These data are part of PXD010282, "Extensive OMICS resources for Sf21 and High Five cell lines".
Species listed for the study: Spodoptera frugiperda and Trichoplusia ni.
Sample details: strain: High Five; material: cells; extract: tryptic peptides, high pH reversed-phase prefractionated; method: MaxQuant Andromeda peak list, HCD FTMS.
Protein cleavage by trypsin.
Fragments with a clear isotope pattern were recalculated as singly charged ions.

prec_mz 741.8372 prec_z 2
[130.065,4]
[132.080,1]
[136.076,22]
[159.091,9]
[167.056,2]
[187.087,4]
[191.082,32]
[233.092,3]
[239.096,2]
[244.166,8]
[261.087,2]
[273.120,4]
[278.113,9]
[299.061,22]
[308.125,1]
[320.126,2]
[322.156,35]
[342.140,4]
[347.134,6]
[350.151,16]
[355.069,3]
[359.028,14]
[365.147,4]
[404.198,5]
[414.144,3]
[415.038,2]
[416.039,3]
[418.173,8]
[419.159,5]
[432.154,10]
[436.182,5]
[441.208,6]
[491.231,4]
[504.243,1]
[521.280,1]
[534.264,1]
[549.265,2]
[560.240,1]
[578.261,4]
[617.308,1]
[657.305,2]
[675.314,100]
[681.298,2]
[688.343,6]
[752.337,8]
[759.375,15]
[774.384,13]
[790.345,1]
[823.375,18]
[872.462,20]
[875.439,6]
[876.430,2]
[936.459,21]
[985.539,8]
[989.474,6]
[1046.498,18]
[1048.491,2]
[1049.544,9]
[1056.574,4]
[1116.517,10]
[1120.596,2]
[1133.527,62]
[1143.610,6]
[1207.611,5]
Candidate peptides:
#1 YWSGNTVPSSC(+57.02)PK (prob. 99%)
Modifications: carbamidomethylation on C11
Molecular formula: C65H95N17O21S
Intensity explained: 52%
Bonds covered: 10 of 12
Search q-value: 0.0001
Precursor neutral mass: 1481.660 Da
Matched peaks:
136.076: imm. Y
159.091: imm. W
244.166: y2
273.120: int GNT
322.156: a2
350.151: b2
404.198: y3
432.154: int PSSC(+57.02)
491.231: y4
578.261: y5
657.305: y6-H2O
675.314: y6
774.384: y7
875.439: y8
989.474: y9
1046.498: y10
1133.527: y11